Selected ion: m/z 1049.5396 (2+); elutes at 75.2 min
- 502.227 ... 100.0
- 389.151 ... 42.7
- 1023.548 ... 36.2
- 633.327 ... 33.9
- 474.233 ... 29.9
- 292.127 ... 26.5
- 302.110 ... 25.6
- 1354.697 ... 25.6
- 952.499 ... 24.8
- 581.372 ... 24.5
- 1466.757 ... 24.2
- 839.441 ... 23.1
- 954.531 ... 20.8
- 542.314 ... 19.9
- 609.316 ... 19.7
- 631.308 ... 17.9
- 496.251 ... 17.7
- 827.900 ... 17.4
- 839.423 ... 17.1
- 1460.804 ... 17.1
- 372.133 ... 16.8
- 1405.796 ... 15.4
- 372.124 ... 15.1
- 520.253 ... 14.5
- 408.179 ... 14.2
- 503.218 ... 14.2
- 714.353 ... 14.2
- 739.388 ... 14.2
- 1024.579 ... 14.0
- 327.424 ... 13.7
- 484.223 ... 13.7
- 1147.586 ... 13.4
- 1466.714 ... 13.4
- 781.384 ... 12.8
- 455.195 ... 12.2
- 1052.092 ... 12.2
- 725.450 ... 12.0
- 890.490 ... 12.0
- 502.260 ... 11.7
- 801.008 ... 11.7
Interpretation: [+57.0215]-DFSLILDDVAITELSFSR
Posterior probability: 0.40
Annotation:
a2: 292.127
b2-H2O: 302.110
b3-H2O: 389.151
y4: 496.251
b4-H2O: 502.227
b5: 633.327
y7: 839.423
y8: 952.499
y9: 1023.548

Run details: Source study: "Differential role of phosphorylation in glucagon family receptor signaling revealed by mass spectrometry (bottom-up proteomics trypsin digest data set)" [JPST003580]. The sample was taken from Homo sapiens. Recorded for this sample: strain: FreeStyle 293-F; material: cells; treatment: biotinylated GCGR antagonist; dose: 1 µM; time: 10 min. Digestion was done with trypsin.